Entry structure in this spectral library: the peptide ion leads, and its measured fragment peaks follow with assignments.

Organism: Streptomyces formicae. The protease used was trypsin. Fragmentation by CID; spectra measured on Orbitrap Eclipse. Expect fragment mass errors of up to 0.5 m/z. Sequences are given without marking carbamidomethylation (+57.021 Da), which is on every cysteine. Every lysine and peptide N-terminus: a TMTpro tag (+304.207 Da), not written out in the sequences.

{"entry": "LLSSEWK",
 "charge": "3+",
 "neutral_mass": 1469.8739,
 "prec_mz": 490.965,
 "MZ": [835.43,834.45,834.04,833.54,706.40,705.69,705.36,687.49,638.38,637.41,619.37,618.43,531.41,521.27,511.27,510.79,510.24,501.74,496.76,482.34,481.73,479.29,478.91,476.79,474.11,473.21,470.72,463.29,461.27,460.36,456.26,455.20,452.29,451.32,450.89,450.26,447.28,446.00,441.78,434.27,427.75,427.25,418.22,417.73,417.21,409.24,408.70,408.14,404.27,403.13,399.75,388.24,383.79,374.77,344.19,335.15,319.73,319.21,318.70,311.16,310.68,199.07,187.14,159.01],
 "I": [23,71,2,3,4,3,6,6,12,47,3,12,5,1,13,33,2,2,2,3,5,13,18,2,3,21,2,14,3,2,3,2,10,100,2,2,4,4,1,2,2,4,5,23,3,12,37,2,23,3,7,2,7,6,6,5,13,60,2,4,17,4,3,14],
 "annotation": ["b5+i","b5","","","","","b4","b4-18","y2+i","y2","","b3","b2","","","b6^2","","","","","","","","","","","","","","","","","y1+i","y1","","","","","","","","y4^2","","b5^2","","","b5-18^2","","","","","","","","","","","y2^2","","","","","","imm W"]}
Match probability: 0.99

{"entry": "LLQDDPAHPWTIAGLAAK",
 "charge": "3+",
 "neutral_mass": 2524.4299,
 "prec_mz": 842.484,
 "MZ": [1332.77,1331.73,1315.65,1195.66,1194.67,1186.13,1185.63,1185.11,1184.10,1183.58,1170.87,1088.73,1083.30,1082.82,1058.56,1057.57,1048.68,1039.04,1038.49,1014.90,1014.27,1003.55,1003.01,1002.50,968.12,967.49,966.94,953.49,947.59,912.75,911.42,910.96,910.48,890.49,889.49,882.95,882.47,881.83,876.89,834.40,824.87,820.09,819.46,818.94,807.88,790.40,781.95,781.31,777.33,774.50,764.53,763.53,742.75,721.42,706.44,666.44,598.25,597.72,594.35,593.40,523.40,522.35,483.32,451.35],
 "I": [39,40,15,38,46,28,22,23,15,17,19,15,38,53,23,25,15,17,37,19,16,46,65,21,33,54,17,15,20,17,21,31,18,58,100,22,52,24,24,39,17,35,88,47,46,26,15,21,25,37,26,51,34,16,21,19,28,20,26,64,15,45,35,52],
 "annotation": ["y10+i","y10","","b8+i","b8","","","","","","","","","","","b7","y8","","b17^2","","","","b16^2","","","b15^2","","","y7","","","b14^2","","b5+i","b5","","b13^2","","y14^2","y6","","","y13^2","","","b11^2","","","","b4","y5+i","y5","","","y4","y10^2","","","y3+i","y3","y2+i","y2","","y1"]}
Match probability: 0.99